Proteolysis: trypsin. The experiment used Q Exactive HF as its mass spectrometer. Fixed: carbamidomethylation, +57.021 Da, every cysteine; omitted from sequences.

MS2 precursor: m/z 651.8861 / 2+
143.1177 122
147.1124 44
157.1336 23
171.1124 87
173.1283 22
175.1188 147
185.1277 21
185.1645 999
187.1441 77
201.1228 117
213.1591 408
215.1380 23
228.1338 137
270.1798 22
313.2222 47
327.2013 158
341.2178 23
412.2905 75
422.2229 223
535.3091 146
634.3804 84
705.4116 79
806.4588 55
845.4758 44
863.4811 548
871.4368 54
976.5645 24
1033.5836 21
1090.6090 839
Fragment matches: 147.1124 is y1+, 422.2229 is y4+, 535.3091 is y5+, 634.3804 is y6+, 705.4116 is y7+, 806.4588 is y8+, 863.4811 is y9+, 976.5645 is y10+, 1033.5836 is y11+, 1090.6090 is y12+, 213.1591 is b2+, 270.1798 is b3+, 327.2013 is b4+, 845.4758 is y9-H2O+, 185.1645 is a2+, 143.1177 is int LG-CO, 171.1124 is int LG, 173.1283 is int IS-CO, 201.1228 is int IS, 228.1338 is int LGG, 341.2178 is int LGGL
What it could be:
- VLGGLGTAVISTSK (confident)
Theoretical neutral mass: 1301.7555 Da | Precursor error: +1.7 ppm | Backbone bonds with an ion: 10 of 13 | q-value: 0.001